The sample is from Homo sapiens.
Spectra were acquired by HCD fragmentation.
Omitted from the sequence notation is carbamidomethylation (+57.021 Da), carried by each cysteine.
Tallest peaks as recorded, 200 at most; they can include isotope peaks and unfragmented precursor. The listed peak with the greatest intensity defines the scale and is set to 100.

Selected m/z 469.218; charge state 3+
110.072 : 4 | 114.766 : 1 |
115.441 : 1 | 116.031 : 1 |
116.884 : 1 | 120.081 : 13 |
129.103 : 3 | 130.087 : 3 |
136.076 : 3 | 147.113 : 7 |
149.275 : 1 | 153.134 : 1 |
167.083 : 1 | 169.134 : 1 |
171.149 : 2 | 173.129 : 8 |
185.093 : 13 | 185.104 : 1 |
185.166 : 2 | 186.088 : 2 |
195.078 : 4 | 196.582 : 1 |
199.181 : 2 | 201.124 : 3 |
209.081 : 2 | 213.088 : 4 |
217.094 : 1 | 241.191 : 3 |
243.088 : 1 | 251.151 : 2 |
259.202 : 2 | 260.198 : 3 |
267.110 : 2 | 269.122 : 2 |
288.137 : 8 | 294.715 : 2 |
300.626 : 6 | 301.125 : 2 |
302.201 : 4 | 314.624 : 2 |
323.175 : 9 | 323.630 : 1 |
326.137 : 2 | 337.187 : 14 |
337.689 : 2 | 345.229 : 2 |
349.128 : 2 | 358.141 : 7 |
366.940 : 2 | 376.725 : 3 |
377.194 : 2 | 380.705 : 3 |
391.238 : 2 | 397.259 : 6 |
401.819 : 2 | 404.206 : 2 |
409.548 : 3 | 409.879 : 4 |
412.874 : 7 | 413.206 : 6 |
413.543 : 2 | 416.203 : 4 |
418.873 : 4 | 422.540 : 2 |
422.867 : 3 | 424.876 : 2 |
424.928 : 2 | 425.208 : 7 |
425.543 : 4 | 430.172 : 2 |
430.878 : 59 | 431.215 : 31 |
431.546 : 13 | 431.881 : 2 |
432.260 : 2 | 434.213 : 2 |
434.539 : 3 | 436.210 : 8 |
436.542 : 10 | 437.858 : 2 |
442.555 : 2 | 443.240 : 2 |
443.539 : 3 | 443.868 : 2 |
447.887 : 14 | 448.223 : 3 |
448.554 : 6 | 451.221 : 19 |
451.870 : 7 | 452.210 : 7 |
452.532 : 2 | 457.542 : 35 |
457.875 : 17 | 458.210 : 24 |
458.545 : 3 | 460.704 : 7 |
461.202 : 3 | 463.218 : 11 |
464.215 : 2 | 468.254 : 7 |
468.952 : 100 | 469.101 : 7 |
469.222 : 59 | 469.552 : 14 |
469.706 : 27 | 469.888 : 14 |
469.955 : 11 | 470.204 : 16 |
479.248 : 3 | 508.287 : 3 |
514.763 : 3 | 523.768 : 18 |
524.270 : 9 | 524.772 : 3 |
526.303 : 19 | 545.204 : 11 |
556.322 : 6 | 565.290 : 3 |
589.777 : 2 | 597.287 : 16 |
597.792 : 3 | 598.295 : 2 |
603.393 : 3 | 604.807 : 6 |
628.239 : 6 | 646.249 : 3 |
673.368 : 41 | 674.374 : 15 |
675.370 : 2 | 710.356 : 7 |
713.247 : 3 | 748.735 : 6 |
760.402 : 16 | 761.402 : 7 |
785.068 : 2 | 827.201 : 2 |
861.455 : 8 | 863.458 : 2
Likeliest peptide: DPM[+15.9949]GQTSFEHLK, probability 0.99
Modified residues: oxidation on M3; Intensity explained: 48%; Bonds covered: 10 of 11; From protein: Putative protein-lysine deacylase ABHD14B (ABHD14B, Q96IU4); Position in protein: 162-173
Peak identities: imm(H) 110.07, imm(F) 120.08, y1-H2O 129.10, y1-NH3 130.09, y1 147.11, a2 185.09, b2-H2O 195.08, b2 213.09, y2 260.20, y5²⁺ 337.19, y5²⁺ iso1 337.69, y6²⁺ 380.71, y3 397.26, y11³⁺ 430.88, y11³⁺ iso1 431.22, y11³⁺ iso2 431.55, y11³⁺ iso3 431.88, parent-CH4SO³⁺ 447.89, parent-CH4SO³⁺ iso1 448.22, parent-H2O³⁺ 463.22, int. QTSF 464.22, parent³⁺ 469.22, parent³⁺ iso1 469.55, parent³⁺ iso2 469.89, y4-H2O 508.29, y9-H2O²⁺ 514.76, y9²⁺ 523.77, y9²⁺ iso1 524.27, y9²⁺ iso2 524.77, y4 526.30, b5 545.20, y10-CH4SO²⁺ 565.29, y10²⁺ 597.29, y10²⁺ iso1 597.79, y10²⁺ iso2 598.30, b6-H2O 628.24, b6 646.25, y5 673.37, y5 iso1 674.37, y6 760.40, y6 iso1 761.40, y7 861.46